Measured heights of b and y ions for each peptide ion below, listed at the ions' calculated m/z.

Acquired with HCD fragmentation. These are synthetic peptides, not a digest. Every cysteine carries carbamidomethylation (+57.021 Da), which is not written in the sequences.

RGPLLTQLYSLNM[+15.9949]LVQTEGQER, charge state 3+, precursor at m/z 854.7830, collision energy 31
mz:175.119 ab:18 "y1";
mz:245.124 ab:2 "y4++";
mz:304.162 ab:10 "y2";
mz:319.703 ab:3 "b6++";
mz:383.732 ab:2 "b7++";
mz:424.199 ab:2 "y7++";
mz:424.267 ab:7 "b4";
mz:432.220 ab:4 "y3";
mz:440.274 ab:10 "b8++";
mz:489.242 ab:43 "y4";
mz:521.806 ab:8 "b9++";
mz:537.351 ab:19 "b5";
mz:565.322 ab:12 "b10++";
mz:618.284 ab:25 "y5";
mz:638.398 ab:8 "b6";
mz:660.814 ab:2 "y11++";
mz:678.885 ab:11 "b12++";
mz:719.332 ab:59 "y6";
mz:752.403 ab:86 "b13++";
mz:766.457 ab:34 "b7";
mz:808.945 ab:5 "b14++";
mz:847.390 ab:100 "y7";
mz:879.541 ab:38 "b8";
mz:946.459 ab:72 "y8";
mz:1042.604 ab:37 "b9";
mz:1059.543 ab:32 "y9";
mz:1129.636 ab:23 "b10";
mz:1206.578 ab:9 "y10";
mz:1242.720 ab:19 "b11";
mz:1320.621 ab:9 "y11";
mz:1356.763 ab:12 "b12";
mz:1503.799 ab:4 "b13";
mz:1520.737 ab:4 "y13"

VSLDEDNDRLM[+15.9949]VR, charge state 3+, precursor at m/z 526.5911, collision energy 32
mz:175.119 ab:6 "y1";
mz:187.108 ab:17 "b2";
mz:274.187 ab:2 "y2";
mz:345.708 ab:7 "y5++";
mz:460.243 ab:13 "y7++";
mz:517.756 ab:7 "y8++";
mz:534.307 ab:2 "y4";
mz:582.277 ab:28 "y9++";
mz:639.791 ab:52 "y10++";
mz:696.333 ab:60 "y11++";
mz:739.849 ab:100 "y12++"

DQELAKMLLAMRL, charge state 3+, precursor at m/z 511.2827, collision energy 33
mz:132.102 ab:16 "y1";
mz:244.093 ab:41 "b2";
mz:245.644 ab:3 "y4++";
mz:288.203 ab:4 "y2";
mz:302.186 ab:4 "y5++";
mz:343.179 ab:3 "b6++";
mz:373.135 ab:16 "b3";
mz:419.243 ab:28 "y3";
mz:486.219 ab:9 "b4";
mz:488.296 ab:16 "y8++";
mz:490.281 ab:100 "y4";
mz:523.814 ab:13 "y9++";
mz:557.257 ab:11 "b5";
mz:580.356 ab:14 "y10++";
mz:603.365 ab:81 "y5";
mz:644.878 ab:40 "y11++";
mz:685.352 ab:4 "b6";
mz:716.449 ab:34 "y6";
mz:816.392 ab:20 "b7";
mz:847.489 ab:27 "y7";
mz:929.476 ab:8 "b8";
mz:975.584 ab:6 "y8";
mz:1046.621 ab:4 "y9"

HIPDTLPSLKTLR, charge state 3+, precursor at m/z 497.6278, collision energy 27
mz:175.119 ab:1 "y1";
mz:251.150 ab:45 "b2";
mz:389.251 ab:4 "y3";
mz:407.761 ab:21 "y7++";
mz:463.230 ab:1 "b4";
mz:514.827 ab:5 "y9++";
mz:517.346 ab:4 "y4";
mz:564.278 ab:9 "b5";
mz:572.340 ab:2 "y10++";
mz:620.867 ab:100 "y11++";
mz:630.430 ab:2 "y5";
mz:677.362 ab:6 "b6";
mz:717.462 ab:5 "y6";
mz:814.515 ab:43 "y7";
mz:927.599 ab:2 "y8";
mz:1028.646 ab:2 "y9";
mz:1143.673 ab:2 "y10"

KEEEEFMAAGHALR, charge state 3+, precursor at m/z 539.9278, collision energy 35
mz:175.119 ab:64 "y1";
mz:248.653 ab:36 "y4++";
mz:258.145 ab:7 "b2";
mz:277.164 ab:28 "y5++";
mz:288.203 ab:12 "y2";
mz:312.682 ab:24 "y6++";
mz:348.201 ab:21 "y7++";
mz:359.240 ab:46 "y3";
mz:387.187 ab:6 "b3";
mz:413.721 ab:10 "y8++";
mz:487.255 ab:6 "y9++";
mz:496.299 ab:29 "y4";
mz:516.230 ab:6 "b4";
mz:551.777 ab:3 "y10++";
mz:553.320 ab:85 "y5";
mz:624.358 ab:97 "y6";
mz:645.273 ab:33 "b5";
mz:680.819 ab:3 "y12++";
mz:695.395 ab:100 "y7";
mz:792.341 ab:42 "b6";
mz:826.435 ab:43 "y8";
mz:923.382 ab:14 "b7";
mz:973.504 ab:12 "y9";
mz:994.419 ab:7 "b8";
mz:1102.546 ab:6 "y10";
mz:1231.589 ab:1 "y11"

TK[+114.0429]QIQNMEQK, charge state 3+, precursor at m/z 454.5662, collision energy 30
mz:147.113 ab:14 "y1";
mz:236.629 ab:5 "b3++";
mz:275.171 ab:26 "y2";
mz:293.171 ab:10 "b4++";
mz:325.152 ab:2 "y5++";
mz:344.193 ab:32 "b2";
mz:357.201 ab:5 "b5++";
mz:404.214 ab:19 "y3";
mz:414.222 ab:4 "b6++";
mz:472.251 ab:99 "b3";
mz:535.254 ab:34 "y4";
mz:585.336 ab:46 "b4";
mz:649.297 ab:100 "y5";
mz:713.394 ab:7 "b5";
mz:777.356 ab:18 "y6";
mz:827.437 ab:6 "b6";
mz:890.440 ab:4 "y7"

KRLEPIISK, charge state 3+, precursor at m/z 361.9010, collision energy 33
mz:147.113 ab:38 "y1";
mz:199.647 ab:1 "b3++";
mz:234.145 ab:100 "y2";
mz:264.169 ab:5 "b4++";
mz:279.186 ab:11 "y5++";
mz:285.203 ab:7 "b2";
mz:312.695 ab:30 "b5++";
mz:347.229 ab:47 "y3";
mz:369.237 ab:6 "b6++";
mz:398.287 ab:4 "b3";
mz:460.313 ab:11 "y4";
mz:478.300 ab:1 "y8++";
mz:527.330 ab:22 "b4";
mz:557.366 ab:8 "y5";
mz:624.383 ab:5 "b5";
mz:737.467 ab:8 "b6"

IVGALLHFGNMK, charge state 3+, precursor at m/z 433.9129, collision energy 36
mz:147.113 ab:32 "y1";
mz:213.160 ab:16 "b2";
mz:270.181 ab:12 "b3";
mz:278.153 ab:30 "y2";
mz:341.218 ab:6 "b4";
mz:367.176 ab:46 "y6++";
mz:392.196 ab:10 "y3";
mz:423.718 ab:11 "y7++";
mz:449.218 ab:65 "y4";
mz:480.260 ab:5 "y8++";
mz:515.779 ab:4 "y9++";
mz:544.289 ab:8 "y10++";
mz:596.286 ab:100 "y5";
mz:733.345 ab:83 "y6";
mz:846.429 ab:30 "y7";
mz:959.513 ab:9 "y8";
mz:1087.572 ab:4 "y10"